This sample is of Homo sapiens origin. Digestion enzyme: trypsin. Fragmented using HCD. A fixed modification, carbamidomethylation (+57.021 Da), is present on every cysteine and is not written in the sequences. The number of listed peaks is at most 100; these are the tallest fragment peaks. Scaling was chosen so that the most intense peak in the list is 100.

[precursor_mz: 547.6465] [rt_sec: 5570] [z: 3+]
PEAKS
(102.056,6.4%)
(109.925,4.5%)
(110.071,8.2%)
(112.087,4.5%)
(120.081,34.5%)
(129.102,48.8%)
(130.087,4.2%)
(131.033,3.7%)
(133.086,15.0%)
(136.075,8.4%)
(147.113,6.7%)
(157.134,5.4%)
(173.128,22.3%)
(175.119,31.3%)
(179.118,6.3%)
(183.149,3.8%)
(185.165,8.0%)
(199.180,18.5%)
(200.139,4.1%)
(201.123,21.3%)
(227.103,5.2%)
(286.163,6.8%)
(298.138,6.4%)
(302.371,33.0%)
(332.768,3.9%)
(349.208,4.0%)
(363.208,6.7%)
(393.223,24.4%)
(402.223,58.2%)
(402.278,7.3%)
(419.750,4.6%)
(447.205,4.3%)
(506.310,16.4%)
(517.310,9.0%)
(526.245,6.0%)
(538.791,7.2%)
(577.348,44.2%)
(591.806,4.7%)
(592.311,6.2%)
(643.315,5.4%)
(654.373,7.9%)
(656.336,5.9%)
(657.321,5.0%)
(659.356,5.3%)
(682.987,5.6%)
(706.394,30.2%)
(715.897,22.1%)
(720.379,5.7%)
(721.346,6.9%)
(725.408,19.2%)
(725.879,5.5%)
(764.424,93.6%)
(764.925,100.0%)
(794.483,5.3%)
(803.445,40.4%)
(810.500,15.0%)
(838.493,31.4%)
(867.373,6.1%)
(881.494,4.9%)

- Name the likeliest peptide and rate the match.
  1. IPIRWTAPEAIAFR (almost certain)

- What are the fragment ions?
  102.056 imm E; 112.087 imm R-NH3; 120.081 imm F; 175.119 y1; 183.149 a2; 227.103 internal-PE; 298.138 internal-APE; 393.223 y3; 402.223 y7²⁺; 419.750 b7²⁺; 506.310 y4; 577.348 y5; 654.373 internal-PIRWT; 659.356 y11²⁺; 706.394 y6; 715.897 y12²⁺; 725.408 internal-PIRWTA; 764.424 y13²⁺; 764.925 y13²⁺ M+1; 803.445 y7; 810.500 a7; 838.493 b7

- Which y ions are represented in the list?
  y1, y3, y4, y5, y6, y7, y11, y12 and y13.